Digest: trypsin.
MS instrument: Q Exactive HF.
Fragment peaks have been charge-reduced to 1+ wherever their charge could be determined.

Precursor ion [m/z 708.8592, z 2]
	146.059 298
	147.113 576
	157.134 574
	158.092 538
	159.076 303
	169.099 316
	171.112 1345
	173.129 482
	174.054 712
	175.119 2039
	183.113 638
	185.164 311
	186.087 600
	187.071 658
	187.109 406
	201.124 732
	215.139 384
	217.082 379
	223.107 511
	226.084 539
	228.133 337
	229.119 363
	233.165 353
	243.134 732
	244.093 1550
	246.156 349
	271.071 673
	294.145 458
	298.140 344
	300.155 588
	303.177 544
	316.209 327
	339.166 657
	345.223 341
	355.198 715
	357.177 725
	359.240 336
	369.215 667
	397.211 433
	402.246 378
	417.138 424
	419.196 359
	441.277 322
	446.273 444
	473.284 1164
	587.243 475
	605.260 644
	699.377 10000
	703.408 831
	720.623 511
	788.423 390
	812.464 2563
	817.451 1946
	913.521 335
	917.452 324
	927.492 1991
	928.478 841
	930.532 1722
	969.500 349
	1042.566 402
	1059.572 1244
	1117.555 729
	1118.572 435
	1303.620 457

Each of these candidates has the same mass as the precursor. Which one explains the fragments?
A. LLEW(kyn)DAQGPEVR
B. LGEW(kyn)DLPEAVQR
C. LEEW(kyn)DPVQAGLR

B

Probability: 0.90
Fragment matches:
* 158.09 = y1-NH3
* 159.08 = internal-GE-CO
* 171.11 = b2
* 175.12 = y1
* 187.07 = internal-GE
* 201.12 = internal-DL-CO
* 228.13 = internal-VQ
* 229.12 = internal-DL
* 298.14 = internal-PEA
* 300.16 = b3
* 303.18 = y2
* 397.21 = internal-PEAV
* 402.25 = y3
* 473.28 = y4
* 587.24 = b5-H2O
* 605.26 = b5
* 699.38 = y6
* 812.46 = y7
* 927.49 = y8
* 1117.56 = y9
* 1303.62 = y11